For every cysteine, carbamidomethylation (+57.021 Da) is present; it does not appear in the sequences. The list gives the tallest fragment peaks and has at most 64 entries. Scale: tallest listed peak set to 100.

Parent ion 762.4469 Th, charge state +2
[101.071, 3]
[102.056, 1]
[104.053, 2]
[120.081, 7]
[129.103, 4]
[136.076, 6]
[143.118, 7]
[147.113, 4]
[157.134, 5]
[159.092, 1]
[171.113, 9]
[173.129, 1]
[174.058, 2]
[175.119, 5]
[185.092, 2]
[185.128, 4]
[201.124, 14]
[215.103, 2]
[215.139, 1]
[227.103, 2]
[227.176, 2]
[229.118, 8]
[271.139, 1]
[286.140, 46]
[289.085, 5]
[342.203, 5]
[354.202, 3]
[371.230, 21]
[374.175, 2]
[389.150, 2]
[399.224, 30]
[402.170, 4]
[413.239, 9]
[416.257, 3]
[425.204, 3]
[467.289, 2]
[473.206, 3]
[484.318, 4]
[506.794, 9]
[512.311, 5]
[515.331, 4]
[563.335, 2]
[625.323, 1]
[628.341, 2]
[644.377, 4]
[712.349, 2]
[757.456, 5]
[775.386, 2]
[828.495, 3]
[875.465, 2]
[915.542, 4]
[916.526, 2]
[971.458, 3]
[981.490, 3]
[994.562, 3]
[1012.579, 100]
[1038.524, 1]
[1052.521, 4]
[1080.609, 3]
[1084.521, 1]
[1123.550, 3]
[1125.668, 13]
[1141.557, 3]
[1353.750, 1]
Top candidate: AVDILPSAIEVQLR
How sure: 0.99
Other possibilities: -
Chemical formula: C68H118N18O21; Precursor error: +4.8 ppm; Bond coverage: 9 of 13; Protein: Chondroitin sulfate proteoglycan 4 (CSPG4, Q6UVK1); Protein positions: 1934-1947; Taxon: Homo sapiens; Order not fixed by the main ion series: A1-V2, P6-S7, V11-L13
Peak labels: 101.071 -> immonium Q | 102.056 -> immonium E | 143.118 -> a2 | 157.134 -> internal AI-CO | 171.113 -> b2 | 175.119 -> y1 | 185.092 -> internal PS | 185.128 -> internal AI | 201.124 -> internal DI-CO | 215.103 -> internal VD | 227.176 -> internal IL | 229.118 -> internal DI | 286.140 -> b3 | 342.203 -> internal DIL | 371.230 -> a4 | 399.224 -> b4 | 413.239 -> internal AIEV | 506.794 -> y9²⁺ | 512.311 -> b5 | 515.331 -> y4 | 563.335 -> y10²⁺ | 644.377 -> y5 | 757.456 -> y6 | 828.495 -> y7 | 994.562 -> y9-H2O | 1012.579 -> y9 | 1125.668 -> y10

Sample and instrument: In terms of species, the sample is from Homo sapiens. Recorded for this sample: material: cell line; strain: IOSE7675. Fragment ions were generated by HCD.